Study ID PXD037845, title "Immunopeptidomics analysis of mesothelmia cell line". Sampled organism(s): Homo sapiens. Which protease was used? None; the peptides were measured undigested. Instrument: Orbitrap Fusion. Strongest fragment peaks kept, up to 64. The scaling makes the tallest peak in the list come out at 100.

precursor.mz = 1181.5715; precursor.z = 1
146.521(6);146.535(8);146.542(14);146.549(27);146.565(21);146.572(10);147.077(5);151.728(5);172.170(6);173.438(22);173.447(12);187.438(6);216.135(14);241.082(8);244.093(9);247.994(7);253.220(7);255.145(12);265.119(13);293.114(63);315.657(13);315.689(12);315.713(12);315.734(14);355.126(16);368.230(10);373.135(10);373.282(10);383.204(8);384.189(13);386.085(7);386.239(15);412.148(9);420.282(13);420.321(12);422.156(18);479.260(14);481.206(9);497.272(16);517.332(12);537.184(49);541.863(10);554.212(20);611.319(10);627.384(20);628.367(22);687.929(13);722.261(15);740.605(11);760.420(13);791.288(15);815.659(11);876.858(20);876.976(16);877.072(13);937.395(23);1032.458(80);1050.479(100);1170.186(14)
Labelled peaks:
| m/z | ion |
|---|---|
| 373.282 | y3 +KLI |
| 517.332 | y5 +GS |
| 760.420 | y7 +DQ |
| 293.114 | b2 +YE |
| 422.156 | b3 +E |
| 537.184 | b4 +D |
| 722.261 | b6 +QG |
| 937.395 | b8 +SK |
| 1050.479 | b9 +L |
| 627.384 | y6-H2O |
| 628.367 | y6-NH3 |
| 791.288 | b7-H2O |
| 1032.458 | b9-H2O |
| 265.119 | a2 |
| 216.135 | SK internal |
| 244.093 | DQ internal |
| 355.126 | EDQ-H2O internal |
| 373.135 | EDQ internal |
| 386.239 | GSKL internal |
Suggested sequence: YEEDQGSKLI
Match probability: 99%
PTMs: none
Share of listed intensity explained: 52%
Backbone bonds with an ion: 8 of 9